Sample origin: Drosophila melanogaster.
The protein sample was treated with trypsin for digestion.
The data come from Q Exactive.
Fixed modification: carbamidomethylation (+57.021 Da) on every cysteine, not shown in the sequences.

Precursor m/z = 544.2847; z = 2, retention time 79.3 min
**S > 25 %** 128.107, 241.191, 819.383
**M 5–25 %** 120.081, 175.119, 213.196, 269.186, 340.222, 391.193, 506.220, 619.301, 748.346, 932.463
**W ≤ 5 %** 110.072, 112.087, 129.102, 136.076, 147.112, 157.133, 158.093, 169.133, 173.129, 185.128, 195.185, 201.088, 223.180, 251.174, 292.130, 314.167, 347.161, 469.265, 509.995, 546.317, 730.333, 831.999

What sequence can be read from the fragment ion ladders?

The neutral mass is 1086.555 Da for the 2+ precursor at m/z 544.2847.

We read the y series from the C-terminus, starting from water plus a proton (19.018):
y1 175.119: +156.101 = R
y3 391.193: +216.074 = tentatively D + T, or E + S, order unknown
y4 506.220: +115.027 = D
y5 619.301: +113.081 = L/I
y6 748.346: +129.045 = E
y7 819.383: +71.037 = A
y8 932.463: +113.080 = L/I
Remainder from the last y ion to MH+: 155.10 = L/I with the terminal +42.01

b series, read from the N-terminus, beginning at a proton (1.007):
b? 269.186: +268.179 = an open gap
b? 340.222: +71.036 = A
b? 469.265: +129.043 = E

Together the steps give [Acetyl]-LLAELD<gap 216.074>R, with each open stretch written as its mass. I and L are not distinguished.

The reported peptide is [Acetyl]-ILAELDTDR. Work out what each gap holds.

216.074 Da is TD, whose residues add up to 216.075.
Its calculated mass is 1086.556 Da, and the precursor gives 1086.555.

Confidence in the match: 0.85
Fragment assignments:
175.119 y1
391.193 y3
506.220 y4
619.301 y5
748.346 y6
819.383 y7
932.463 y8
269.186 b2
340.222 b3
469.265 b4
158.093 y1-NH3
730.333 y6-H2O
251.174 b2-H2O
128.107 a1
241.191 a2
157.133 LA-CO internal
185.128 LA internal
201.088 AE internal
112.087 R-NH3 immonium